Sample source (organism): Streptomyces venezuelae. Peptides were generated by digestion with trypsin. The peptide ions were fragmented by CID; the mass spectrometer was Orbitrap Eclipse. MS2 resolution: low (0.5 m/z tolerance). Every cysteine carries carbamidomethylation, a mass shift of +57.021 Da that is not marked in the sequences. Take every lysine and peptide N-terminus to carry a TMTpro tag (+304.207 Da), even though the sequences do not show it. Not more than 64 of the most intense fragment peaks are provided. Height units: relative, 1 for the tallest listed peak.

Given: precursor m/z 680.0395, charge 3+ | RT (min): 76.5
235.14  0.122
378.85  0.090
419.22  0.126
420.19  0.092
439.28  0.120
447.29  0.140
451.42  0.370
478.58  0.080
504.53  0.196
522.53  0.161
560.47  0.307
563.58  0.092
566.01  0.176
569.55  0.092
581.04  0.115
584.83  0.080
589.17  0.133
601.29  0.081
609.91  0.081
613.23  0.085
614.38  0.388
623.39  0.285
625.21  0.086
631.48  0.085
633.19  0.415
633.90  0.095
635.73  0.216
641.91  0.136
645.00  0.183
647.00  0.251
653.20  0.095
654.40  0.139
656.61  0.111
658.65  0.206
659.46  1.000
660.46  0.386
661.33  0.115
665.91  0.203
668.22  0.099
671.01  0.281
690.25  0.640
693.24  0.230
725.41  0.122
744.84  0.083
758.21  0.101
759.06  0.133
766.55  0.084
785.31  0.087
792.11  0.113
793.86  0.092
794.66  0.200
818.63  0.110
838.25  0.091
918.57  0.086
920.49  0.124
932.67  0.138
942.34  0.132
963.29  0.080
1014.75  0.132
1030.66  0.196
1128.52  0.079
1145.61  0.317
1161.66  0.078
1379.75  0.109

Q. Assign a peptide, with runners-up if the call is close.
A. LAAVPHDEQLAWLDR, 99%

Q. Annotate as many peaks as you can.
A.
b4	659.46
b10++ or y11++	690.25
b9++ or y10-H2O++	633.19
y5	660.46
y7++	451.42
y9	1145.61
b3	560.47
y8	1030.66
b6++	447.29
b14++	932.67
y10++	641.91
b11++	725.41
y5 isotope	661.33
b12++	818.63
y11	1379.75
b8++	569.55
a4	631.48
y9-NH3	1128.52

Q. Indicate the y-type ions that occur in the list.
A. y5, y7, y8, y9, y10 and y11.

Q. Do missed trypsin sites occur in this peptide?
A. Missed cleavages: none.

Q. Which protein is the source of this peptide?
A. Polynucleotide kinase-phosphatase (DEJ50_07500, A0A5P2CYZ6), residues 693 to 707.

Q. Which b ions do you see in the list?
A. b3, b4, b6, b8, b11, b12 and b14.